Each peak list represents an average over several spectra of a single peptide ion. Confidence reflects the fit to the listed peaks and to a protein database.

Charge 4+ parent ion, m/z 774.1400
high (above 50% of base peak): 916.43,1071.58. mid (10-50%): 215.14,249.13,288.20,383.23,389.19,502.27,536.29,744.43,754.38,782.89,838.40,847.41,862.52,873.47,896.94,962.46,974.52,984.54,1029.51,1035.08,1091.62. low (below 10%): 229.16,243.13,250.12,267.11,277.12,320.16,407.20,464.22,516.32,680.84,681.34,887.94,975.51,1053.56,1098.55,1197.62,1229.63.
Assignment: EHIKLHNMEDLFGEVMVPTEEVVEIR (very high)
Explained intensity: 57%
Residues the ladder does not order: E1-H2, I3-M8, E9-L11, E21-V22, V23-E24, I25-R26
Annotation:
ion	m/z
y(9)+	1071.58
b(14)++	847.41
b(15)++	896.94
b(8)++	502.27
y(9)++	536.29
y(8)+	974.52
b(12)++	754.38
b(14)-H2O++	838.40
b(16)++	962.46
y(7)+	873.47
b(13)++	782.89
y(6)+	744.43
y(2)+	288.20
int(EI-CO)	215.14
b(2)+	267.11
b(15)-H2O++	887.94
int(EI)	243.13
y(9)-H2O+	1053.56
y(4)+	516.32
b(11)++ M+1	681.34
b(11)++	680.84
y(8)+ M+1	975.51

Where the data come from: Sample: Escherichia coli. Fragmentation used: HCD.